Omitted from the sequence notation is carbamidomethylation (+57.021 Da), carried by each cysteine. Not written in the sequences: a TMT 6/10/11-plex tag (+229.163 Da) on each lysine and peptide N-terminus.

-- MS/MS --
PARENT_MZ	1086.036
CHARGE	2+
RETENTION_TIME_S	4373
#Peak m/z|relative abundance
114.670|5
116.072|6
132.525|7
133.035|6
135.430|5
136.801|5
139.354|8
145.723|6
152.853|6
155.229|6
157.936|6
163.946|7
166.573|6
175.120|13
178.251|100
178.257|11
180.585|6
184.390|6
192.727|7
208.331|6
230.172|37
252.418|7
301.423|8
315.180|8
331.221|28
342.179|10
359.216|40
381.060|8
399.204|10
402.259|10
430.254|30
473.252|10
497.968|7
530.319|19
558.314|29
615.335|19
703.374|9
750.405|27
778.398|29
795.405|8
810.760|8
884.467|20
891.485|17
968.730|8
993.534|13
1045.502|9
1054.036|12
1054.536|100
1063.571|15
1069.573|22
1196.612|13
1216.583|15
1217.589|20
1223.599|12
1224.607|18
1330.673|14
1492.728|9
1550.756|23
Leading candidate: EAQGYLTACPTNVGTGM(+15.99)R (secure)
Mods: oxidation on M17
Calculated monoisotopic mass: 2170.0350 Da
Share of listed intensity explained: 45%
Source protein: Protein-arginine kinase (mcsB, B8G1T2)
Residues: 157-174
Protein's organism: Desulfitobacterium hafniense
Precursor neutral mass: 2170.057 Da
Annotation:
  175.120 y1
  230.172 tag ion
  315.180 y3-CH4SO
  331.221 a1
  359.216 b1
  402.259 a2
  430.254 b2
  473.252 y5-CH4SO
  530.319 a3
  558.314 b3
  615.335 b4
  750.405 a5
  778.398 b5
  884.467 y9-CH4SO
  891.485 b6
  1054.036 precursor-CH4SO^2+
  1063.571 b8
  1216.583 y12-CH4SO
  1217.589 y12-CH4SO M+1
  1223.599 b9
  1492.728 y14-CH4SO

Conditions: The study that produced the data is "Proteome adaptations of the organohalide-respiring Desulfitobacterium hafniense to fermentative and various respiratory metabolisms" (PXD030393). Sample source (organism): Desulfitobacterium hafniense DCB-2. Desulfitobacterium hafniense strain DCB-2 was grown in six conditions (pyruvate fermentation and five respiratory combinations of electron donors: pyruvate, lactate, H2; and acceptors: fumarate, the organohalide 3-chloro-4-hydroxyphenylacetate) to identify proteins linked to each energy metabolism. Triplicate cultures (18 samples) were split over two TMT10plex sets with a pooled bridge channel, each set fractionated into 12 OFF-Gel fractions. The sample: strain: DCB-2; material: cells; extract: OFF-Gel peptide fraction; fraction: 08. The enzyme used for digestion was trypsin. Mass spectrometer Orbitrap Fusion Lumos, fragmentation HCD.